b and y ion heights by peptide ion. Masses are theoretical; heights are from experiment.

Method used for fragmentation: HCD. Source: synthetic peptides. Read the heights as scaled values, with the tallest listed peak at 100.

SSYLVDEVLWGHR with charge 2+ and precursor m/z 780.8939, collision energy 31
175.0713:3 [b2]
175.1190:12 [y1]
312.1779:5 [y2]
338.1347:46 [b3]
369.1993:24 [y3]
451.2187:24 [b4]
506.2540:3 [y8++]
550.2871:5 [b5]
555.2786:30 [y4]
555.7881:6 [y9++]
612.3302:5 [y10++]
665.3141:2 [b6]
668.3627:29 [y5]
693.8619:3 [y11++]
767.4311:22 [y6]
794.3567:2 [b7]
893.4251:2 [b8]
896.4737:28 [y7]
1011.5007:100 [y8]
1110.5691:77 [y9]
1223.6531:24 [y10]
1386.7164:4 [y11]

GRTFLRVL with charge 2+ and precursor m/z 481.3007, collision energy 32
132.1019:27 [y1]
214.1299:23 [b2]
231.1703:15 [y2]
288.1686:4 [b5++]
315.1775:8 [b3]
366.2192:100 [b6++]
387.2714:15 [y3]
415.7534:15 [b7++]
452.7900:8 [y7++]
462.2459:27 [b4]
500.3555:31 [y4]
575.3300:27 [b5]
647.4239:50 [y5]
748.4716:96 [y6]

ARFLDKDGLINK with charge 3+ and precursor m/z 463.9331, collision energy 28
147.1128:21 [y1]
228.1455:9 [b2]
261.1557:34 [y2]
366.2136:4 [b6++]
374.2398:21 [y3]
375.2139:11 [b3]
394.2372:18 [y7++]
423.7271:54 [b7++]
451.7507:2 [y8++]
452.2378:16 [b8++]
487.3239:7 [y4]
488.2980:34 [b4]
508.7798:18 [b9++]
544.3453:43 [y5]
565.3218:12 [b10++]
581.8270:5 [y10++]
603.3250:100 [b5]
622.3433:18 [b11++]
659.3723:54 [y6]
731.4199:18 [b6]
787.4672:5 [y7]
846.4468:7 [b7]
902.4942:4 [y8]
903.4683:5 [b8]
1016.5524:7 [b9]

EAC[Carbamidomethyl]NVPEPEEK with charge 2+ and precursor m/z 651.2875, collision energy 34
147.1128:3 [y1]
201.0870:3 [b2]
276.1554:16 [y2]
361.1176:7 [b3]
364.6767:2 [y6++]
405.1980:3 [y3]
475.1606:4 [b4]
502.2508:100 [y4]
574.2290:5 [b5]
631.2933:6 [y5]
728.3461:83 [y6]
827.4146:10 [y7]
941.4575:6 [y8]
1101.4882:3 [y9]

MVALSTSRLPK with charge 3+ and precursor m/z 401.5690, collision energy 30
147.1128:16 [y1]
231.1162:17 [b2]
244.1656:16 [y2]
302.1533:4 [b3]
351.2189:6 [y6++]
357.2496:1 [y3]
394.7349:24 [y7++]
451.2769:25 [y8++]
486.7955:37 [y9++]
513.3508:3 [y4]
536.3297:9 [y10++]
600.3828:14 [y5]
701.4304:32 [y6]
788.4625:100 [y7]
901.5466:15 [y8]
972.5837:6 [y9]

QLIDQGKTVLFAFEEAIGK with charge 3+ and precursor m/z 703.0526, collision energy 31
147.1128:9 [y1]
204.1343:50 [y2]
242.1499:33 [b2]
317.2183:24 [y3]
355.2340:14 [b3]
388.2554:24 [y4]
397.2082:8 [y7++]
470.2609:9 [b4]
506.2609:2 [y9++]
517.2980:30 [y5]
548.8217:2 [b10++]
598.3195:2 [b5]
646.3406:42 [y6]
655.3409:3 [b6]
755.4192:2 [y14++]
783.4359:3 [b7]
793.4091:94 [y7]
819.4485:9 [y15++]
864.4462:100 [y8]
876.9620:18 [y16++]
884.4836:2 [b8]
933.5040:36 [y17++]
983.5520:11 [b9]
990.0460:2 [y18++]
1011.5146:85 [y9]
1096.6361:4 [b10]
1124.5986:38 [y10]
1223.6670:9 [y11]
1324.7147:10 [y12]

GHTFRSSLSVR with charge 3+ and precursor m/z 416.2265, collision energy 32
175.1190:23 [y1]
195.0876:45 [b2]
274.1874:2 [y2]
296.1353:3 [b3]
300.1561:1 [b5++]
361.2194:11 [y3]
402.7379:3 [y7++]
474.3035:6 [y4]
476.2722:27 [y8++]
526.7960:100 [y9++]
561.3355:5 [y5]
595.3254:2 [y10++]
648.3675:11 [y6]